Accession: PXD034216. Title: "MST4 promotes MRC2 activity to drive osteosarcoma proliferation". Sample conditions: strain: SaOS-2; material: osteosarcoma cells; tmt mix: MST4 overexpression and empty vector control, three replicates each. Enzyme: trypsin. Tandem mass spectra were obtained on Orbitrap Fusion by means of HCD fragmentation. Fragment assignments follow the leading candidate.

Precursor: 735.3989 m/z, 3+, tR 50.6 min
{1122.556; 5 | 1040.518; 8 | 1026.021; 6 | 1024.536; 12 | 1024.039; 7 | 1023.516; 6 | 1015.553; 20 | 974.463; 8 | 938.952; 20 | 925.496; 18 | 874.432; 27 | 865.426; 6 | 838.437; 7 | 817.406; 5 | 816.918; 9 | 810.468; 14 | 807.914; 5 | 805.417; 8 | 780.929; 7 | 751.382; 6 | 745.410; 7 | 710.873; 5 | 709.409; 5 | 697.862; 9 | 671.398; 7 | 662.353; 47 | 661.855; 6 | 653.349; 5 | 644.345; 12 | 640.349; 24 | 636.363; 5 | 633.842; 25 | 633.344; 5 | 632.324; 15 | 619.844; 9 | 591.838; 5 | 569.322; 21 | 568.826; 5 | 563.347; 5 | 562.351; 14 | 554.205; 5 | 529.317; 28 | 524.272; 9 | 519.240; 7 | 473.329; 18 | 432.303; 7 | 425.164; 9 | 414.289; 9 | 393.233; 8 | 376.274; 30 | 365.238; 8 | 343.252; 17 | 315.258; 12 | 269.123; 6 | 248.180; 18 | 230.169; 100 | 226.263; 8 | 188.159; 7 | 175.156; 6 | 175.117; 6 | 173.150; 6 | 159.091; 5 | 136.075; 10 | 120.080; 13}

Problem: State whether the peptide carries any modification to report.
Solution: Yes, specifically a TMT 6/10/11-plex tag on the N-terminus, a TMT 6/10/11-plex tag on K5, deamidation on N7 and a TMT 6/10/11-plex tag on K12.

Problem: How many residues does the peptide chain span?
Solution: 12 amino acid residues.

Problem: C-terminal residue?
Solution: That is lysine (K).

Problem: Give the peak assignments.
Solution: {"Imm-F": 120.08, "Imm-Y": 136.08, "Imm-W": 159.09, "intact tag": 230.17, "a1": 315.26, "b1": 343.25, "y1": 376.27, "b2": 414.29, "b3": 529.32, "y2": 562.35, "b7 2+": 640.35, "b4": 644.35, "b8 2+": 697.86, "int(DDK(tmt)Y)": 751.38, "y8 2+": 780.93, "y4": 810.47, "y9 2+": 838.44, "y5": 925.50, "y6": 1040.52}

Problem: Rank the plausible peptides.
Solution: (tmt)-IADDK(tmt)YN(deam)DTFWK(tmt) [99%]

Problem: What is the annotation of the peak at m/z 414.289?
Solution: For m/z 414.289, the assignment is b2: the first 2 residues (IA), charge 1+.